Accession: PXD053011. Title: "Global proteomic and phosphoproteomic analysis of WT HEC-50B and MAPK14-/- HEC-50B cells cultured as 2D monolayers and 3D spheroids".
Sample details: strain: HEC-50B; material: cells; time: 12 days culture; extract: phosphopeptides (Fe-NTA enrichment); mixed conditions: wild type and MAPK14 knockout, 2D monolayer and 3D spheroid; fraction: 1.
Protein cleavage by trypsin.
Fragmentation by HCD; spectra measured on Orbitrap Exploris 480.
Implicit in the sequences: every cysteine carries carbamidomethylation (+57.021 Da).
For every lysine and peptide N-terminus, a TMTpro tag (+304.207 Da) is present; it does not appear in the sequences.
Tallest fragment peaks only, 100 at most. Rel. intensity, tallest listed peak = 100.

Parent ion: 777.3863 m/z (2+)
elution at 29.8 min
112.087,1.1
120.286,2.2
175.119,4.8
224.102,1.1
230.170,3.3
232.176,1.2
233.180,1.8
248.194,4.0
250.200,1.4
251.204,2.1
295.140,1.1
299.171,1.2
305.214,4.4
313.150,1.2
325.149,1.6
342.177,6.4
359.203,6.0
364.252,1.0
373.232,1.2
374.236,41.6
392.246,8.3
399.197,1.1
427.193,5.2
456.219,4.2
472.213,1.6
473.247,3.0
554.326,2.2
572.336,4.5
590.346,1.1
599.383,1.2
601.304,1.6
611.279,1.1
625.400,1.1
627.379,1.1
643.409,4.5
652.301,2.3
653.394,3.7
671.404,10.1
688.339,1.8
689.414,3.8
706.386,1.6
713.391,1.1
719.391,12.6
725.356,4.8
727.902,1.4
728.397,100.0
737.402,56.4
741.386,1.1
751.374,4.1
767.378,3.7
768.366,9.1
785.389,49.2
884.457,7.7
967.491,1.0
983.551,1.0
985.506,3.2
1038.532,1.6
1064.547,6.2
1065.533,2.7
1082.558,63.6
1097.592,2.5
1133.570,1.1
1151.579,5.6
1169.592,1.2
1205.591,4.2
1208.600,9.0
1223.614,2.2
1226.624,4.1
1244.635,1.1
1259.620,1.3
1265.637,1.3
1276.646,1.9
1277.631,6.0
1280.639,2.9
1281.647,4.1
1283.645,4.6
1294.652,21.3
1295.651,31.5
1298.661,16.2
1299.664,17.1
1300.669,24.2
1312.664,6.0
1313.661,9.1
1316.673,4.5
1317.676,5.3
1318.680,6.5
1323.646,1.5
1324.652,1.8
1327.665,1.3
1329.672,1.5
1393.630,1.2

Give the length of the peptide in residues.
Length: 11 residues.

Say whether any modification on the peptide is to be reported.
Yes, the peptide carries phosphorylation on S1.

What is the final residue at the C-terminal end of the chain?
R, arginine.

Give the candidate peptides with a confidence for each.
S(ph)PTVPSQNPSR
Conf.: secure, 99%

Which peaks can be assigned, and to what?
* 112.087 = R-17 immonium
* 175.119 = y1
* 295.140 = internal PSQ-18
* 305.214 = intact tag
* 313.150 = internal PSQ
* 342.177 = y3-17
* 359.203 = y3
* 427.193 = internal PSQN
* 456.219 = y4-17
* 472.213 = b1
* 473.247 = y4
* 572.336 = b3-98
* 601.304 = y5
* 611.279 = internal PSQNPS
* 652.301 = b3-18
* 671.404 = b4-98
* 688.339 = y6
* 728.397 = prec-98(2+)
* 751.374 = b4-18
* 767.378 = y7-18
* 785.389 = y7
* 884.457 = y8
* 967.491 = y9-18
* 983.551 = b7-98
* 985.506 = y9
* 1064.547 = y10-18
* 1065.533 = y10-17
* 1082.558 = y10
* 1097.592 = b8-98

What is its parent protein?
Histone-lysine N-methyltransferase 2A (KMT2A, Q03164), residues 2938 to 2948.